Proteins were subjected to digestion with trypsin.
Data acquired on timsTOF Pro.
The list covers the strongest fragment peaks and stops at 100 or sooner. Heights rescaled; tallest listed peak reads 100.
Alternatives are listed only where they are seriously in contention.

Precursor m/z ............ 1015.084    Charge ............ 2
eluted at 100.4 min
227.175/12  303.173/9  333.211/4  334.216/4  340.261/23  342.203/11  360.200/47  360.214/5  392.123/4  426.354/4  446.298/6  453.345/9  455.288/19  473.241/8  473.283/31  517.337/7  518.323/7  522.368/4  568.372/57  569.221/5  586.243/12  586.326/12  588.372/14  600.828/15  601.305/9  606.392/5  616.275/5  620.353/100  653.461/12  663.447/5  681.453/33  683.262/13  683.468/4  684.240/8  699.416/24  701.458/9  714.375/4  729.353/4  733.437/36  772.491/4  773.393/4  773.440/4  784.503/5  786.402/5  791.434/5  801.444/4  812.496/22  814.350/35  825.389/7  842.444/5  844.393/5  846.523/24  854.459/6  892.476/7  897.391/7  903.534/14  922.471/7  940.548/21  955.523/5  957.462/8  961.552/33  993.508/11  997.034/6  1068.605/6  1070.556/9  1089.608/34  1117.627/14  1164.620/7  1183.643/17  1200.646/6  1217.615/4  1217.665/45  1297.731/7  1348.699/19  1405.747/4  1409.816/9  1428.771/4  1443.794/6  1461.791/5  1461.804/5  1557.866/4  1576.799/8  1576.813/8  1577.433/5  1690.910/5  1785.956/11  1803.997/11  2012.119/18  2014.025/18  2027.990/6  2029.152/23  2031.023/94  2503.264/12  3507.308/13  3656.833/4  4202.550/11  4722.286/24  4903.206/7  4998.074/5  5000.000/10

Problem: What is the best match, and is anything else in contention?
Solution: LIILDLMQQDLLFIGQR (very high, 99%)

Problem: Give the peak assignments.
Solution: y2 +QR 303.17, y3 +G 360.20, y4 +I 473.28, y5 +F 620.35, y6 +L 733.44, y7 +L 846.52, y8 +D 961.55, y9 +Q 1089.61, y10 +Q 1217.67, y11 +M 1348.70, y12 +L 1461.79, y13 +D 1576.81, b2 +LI 227.18, b3 +I 340.26, b4 +L 453.35, b5 +D 568.37, b6 +L 681.45, b7 +M 812.50, b8 +Q 940.55, b9 +Q 1068.61, b10 +D 1183.64, b12 +LL 1409.82, y10-NH3 1200.65, y10-NH3 2+ 600.83, y12-H2O 1443.79, y15-NH3 1785.96, b6-H2O 663.45, a6 653.46, a7 784.50, precursor 2029.15, int ILD 342.20, int IILD 455.29, int LDLM 473.24

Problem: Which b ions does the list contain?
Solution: b2, b3, b4, b5, b6, b7, b8, b9, b10 and b12.